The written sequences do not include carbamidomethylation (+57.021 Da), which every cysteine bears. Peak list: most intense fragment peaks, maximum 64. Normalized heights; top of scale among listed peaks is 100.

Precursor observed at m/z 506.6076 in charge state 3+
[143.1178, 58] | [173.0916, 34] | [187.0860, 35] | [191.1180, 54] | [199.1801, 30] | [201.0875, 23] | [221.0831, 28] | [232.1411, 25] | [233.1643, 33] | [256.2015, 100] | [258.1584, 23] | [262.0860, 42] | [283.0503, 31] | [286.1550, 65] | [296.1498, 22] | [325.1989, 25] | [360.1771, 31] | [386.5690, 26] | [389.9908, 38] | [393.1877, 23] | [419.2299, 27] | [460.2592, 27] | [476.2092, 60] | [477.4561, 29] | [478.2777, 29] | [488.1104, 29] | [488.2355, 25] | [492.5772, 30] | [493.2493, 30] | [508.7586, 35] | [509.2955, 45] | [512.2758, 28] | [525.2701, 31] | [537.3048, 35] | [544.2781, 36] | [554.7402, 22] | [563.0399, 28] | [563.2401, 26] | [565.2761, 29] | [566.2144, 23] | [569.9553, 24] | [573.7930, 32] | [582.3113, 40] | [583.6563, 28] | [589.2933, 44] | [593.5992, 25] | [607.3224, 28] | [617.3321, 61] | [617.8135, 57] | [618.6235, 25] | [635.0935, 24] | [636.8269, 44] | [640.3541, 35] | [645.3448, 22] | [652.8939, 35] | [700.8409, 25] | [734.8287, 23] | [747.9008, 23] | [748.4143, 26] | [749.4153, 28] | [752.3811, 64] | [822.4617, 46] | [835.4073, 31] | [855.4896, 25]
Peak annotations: none
Call: no peptide assigned
Measured neutral mass: 1516.801 Da

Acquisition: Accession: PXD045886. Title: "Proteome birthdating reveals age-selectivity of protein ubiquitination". Taxonomy: Homo sapiens. Experimental condition: treatment: vehicle (DMSO). Proteins were cut into peptides with trypsin. MS/MS on Orbitrap Fusion Lumos, fragmentation by HCD.